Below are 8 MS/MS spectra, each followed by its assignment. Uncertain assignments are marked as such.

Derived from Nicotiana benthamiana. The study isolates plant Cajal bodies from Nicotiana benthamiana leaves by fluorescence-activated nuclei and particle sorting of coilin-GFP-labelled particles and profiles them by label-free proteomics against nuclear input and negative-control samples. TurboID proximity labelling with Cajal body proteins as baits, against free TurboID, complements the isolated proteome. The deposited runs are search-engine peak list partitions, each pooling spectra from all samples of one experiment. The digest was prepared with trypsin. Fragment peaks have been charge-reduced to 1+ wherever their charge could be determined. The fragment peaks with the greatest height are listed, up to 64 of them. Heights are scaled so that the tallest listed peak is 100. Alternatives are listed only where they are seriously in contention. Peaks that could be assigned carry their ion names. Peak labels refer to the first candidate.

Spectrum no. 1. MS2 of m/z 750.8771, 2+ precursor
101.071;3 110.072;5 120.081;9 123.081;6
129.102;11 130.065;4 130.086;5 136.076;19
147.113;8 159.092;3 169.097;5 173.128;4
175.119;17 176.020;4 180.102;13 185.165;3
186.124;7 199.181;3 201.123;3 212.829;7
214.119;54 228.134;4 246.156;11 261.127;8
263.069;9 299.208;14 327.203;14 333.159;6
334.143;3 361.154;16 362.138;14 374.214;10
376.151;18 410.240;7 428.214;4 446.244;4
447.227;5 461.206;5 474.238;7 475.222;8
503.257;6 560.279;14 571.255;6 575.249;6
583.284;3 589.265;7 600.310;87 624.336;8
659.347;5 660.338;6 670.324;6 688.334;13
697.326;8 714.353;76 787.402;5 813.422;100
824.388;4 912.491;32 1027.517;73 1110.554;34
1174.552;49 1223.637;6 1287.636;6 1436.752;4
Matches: unknown

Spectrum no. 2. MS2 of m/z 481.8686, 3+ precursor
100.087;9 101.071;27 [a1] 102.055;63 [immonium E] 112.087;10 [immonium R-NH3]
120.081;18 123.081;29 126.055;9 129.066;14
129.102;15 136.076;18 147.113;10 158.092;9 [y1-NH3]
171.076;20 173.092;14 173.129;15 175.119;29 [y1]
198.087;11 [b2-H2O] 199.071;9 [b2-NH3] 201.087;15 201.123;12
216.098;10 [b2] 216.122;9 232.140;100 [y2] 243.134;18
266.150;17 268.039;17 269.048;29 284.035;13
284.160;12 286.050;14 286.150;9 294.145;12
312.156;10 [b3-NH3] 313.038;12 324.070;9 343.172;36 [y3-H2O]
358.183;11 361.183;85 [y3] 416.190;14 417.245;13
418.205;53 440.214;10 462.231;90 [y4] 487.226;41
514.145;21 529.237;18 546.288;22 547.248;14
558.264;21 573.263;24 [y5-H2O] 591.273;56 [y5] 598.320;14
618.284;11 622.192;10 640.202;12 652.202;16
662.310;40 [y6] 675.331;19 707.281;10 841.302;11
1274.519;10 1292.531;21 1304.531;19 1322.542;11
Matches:
- QSLEASLAETEGR plus an iron(III) ion in place of three protons (+52.911 Da), site not determined [90%]

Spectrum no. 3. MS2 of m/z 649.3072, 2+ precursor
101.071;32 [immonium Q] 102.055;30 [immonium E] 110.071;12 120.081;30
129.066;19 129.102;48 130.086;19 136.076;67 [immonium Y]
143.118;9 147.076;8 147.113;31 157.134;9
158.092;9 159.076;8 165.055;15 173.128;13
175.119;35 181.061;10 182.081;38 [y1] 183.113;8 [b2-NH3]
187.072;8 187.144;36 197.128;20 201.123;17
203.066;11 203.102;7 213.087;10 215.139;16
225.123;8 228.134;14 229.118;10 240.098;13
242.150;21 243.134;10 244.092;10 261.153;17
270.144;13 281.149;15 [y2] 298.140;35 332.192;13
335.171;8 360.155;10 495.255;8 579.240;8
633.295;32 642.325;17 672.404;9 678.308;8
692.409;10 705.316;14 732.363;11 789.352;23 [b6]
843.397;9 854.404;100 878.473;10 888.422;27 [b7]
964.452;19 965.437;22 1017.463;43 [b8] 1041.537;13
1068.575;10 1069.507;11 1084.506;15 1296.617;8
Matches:
- KAEQW[+31.9898]NVEVY [35%]

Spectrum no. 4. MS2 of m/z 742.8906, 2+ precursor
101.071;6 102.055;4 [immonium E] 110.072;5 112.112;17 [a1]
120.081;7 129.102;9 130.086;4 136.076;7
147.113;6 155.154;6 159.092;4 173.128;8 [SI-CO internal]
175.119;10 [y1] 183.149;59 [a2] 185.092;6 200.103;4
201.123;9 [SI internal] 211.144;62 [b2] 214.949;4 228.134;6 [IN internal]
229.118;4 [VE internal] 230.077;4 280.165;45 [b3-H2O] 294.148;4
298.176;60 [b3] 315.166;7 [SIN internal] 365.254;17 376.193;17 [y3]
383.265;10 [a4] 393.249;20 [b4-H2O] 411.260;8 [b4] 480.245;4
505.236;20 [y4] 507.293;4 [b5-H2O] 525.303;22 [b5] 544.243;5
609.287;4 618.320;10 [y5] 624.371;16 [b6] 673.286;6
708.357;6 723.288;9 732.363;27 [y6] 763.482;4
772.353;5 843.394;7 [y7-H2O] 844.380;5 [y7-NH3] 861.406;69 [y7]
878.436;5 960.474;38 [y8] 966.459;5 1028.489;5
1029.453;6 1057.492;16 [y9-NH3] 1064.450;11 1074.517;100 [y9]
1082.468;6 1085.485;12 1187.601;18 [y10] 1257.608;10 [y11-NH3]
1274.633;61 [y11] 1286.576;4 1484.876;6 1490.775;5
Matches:
- [+26.0157]-LASINVENIESNR [85%]
Calculated mass: 1483.7631 Da
Matched intensity: 79%
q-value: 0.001

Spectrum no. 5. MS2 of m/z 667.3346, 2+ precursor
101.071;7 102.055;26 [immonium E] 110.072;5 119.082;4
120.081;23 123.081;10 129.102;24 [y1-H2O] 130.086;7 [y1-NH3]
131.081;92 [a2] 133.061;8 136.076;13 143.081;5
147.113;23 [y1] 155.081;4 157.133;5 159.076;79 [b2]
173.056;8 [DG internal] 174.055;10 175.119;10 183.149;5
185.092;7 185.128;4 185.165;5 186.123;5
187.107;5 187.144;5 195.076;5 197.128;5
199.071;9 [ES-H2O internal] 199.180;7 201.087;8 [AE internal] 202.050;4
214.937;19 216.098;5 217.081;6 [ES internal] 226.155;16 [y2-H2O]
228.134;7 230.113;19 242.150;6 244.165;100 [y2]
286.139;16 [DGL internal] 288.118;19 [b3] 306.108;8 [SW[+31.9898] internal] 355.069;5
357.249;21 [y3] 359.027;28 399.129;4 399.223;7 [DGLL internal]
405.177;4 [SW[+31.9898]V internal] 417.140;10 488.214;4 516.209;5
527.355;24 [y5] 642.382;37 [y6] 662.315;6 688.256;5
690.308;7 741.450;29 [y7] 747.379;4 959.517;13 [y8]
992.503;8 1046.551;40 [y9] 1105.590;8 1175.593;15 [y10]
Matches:
- SAESW[+31.9898]VDGLLPK [90%]
Chemical formula: C59H92N14O21
Calculated mass: 1332.6561 Da
Matched intensity: 67%
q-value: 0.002

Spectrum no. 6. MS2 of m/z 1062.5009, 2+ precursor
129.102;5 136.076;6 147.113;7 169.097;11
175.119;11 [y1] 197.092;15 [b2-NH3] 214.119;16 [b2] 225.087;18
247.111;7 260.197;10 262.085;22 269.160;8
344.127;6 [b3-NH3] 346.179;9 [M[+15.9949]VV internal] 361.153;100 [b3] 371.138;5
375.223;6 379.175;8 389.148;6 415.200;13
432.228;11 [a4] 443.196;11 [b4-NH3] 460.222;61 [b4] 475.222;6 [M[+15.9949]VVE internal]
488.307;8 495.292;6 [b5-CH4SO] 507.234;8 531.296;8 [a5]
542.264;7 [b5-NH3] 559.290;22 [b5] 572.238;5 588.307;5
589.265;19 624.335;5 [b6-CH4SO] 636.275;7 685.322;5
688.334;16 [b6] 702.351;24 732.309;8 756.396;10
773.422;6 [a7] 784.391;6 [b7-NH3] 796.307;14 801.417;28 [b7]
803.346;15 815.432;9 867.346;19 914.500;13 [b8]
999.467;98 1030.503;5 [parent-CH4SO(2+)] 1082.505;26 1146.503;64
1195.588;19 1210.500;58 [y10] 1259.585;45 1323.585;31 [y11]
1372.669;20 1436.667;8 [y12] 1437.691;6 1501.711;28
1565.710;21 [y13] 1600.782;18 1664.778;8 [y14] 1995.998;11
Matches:
- VNM[+15.9949]VVELIMPVAC[+57.0215]EQGM[+31.9898]R [20%]
- VNM[+15.9949]VVELIM[+31.9898]PVAC[+57.0215]EQGMR [15%]

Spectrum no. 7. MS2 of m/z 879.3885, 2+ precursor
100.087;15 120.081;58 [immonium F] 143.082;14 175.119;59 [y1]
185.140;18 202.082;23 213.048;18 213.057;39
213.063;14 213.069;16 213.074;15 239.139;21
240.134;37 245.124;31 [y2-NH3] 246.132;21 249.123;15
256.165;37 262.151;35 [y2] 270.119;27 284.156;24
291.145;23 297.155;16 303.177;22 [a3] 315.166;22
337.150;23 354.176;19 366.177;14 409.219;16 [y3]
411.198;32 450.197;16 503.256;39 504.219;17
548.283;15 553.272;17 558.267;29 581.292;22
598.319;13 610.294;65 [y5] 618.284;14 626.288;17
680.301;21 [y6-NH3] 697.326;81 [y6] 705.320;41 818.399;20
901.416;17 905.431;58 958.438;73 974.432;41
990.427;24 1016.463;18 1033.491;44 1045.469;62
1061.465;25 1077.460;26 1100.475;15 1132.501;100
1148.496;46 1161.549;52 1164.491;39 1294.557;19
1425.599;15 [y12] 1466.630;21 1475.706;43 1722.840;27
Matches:
- RSSEGFEEHSNSFSR isolated at M+2 [80%]

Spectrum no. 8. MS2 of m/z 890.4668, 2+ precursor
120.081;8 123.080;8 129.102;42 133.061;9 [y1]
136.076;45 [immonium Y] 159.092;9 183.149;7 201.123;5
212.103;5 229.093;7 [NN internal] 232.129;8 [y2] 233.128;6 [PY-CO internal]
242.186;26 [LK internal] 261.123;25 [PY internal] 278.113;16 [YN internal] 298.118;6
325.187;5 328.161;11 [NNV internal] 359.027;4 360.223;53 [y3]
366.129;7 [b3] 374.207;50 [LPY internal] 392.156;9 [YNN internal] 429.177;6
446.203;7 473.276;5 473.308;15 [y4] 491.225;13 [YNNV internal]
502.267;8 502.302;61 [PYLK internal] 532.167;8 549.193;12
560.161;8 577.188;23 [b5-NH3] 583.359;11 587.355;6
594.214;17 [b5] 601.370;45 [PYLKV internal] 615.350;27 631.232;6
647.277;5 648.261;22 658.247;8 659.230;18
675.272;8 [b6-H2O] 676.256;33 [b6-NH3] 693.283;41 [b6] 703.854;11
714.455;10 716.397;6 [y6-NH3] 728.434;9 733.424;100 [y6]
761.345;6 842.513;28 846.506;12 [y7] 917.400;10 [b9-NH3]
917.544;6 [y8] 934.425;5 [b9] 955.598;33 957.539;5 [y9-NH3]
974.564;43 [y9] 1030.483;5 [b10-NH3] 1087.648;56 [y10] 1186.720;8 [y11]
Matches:
- SDYNNVIGALPYLKVN [99%]
Chemical formula: C81H126N20O25
Calculated mass: 1778.9203 Da
Matched intensity: 69%
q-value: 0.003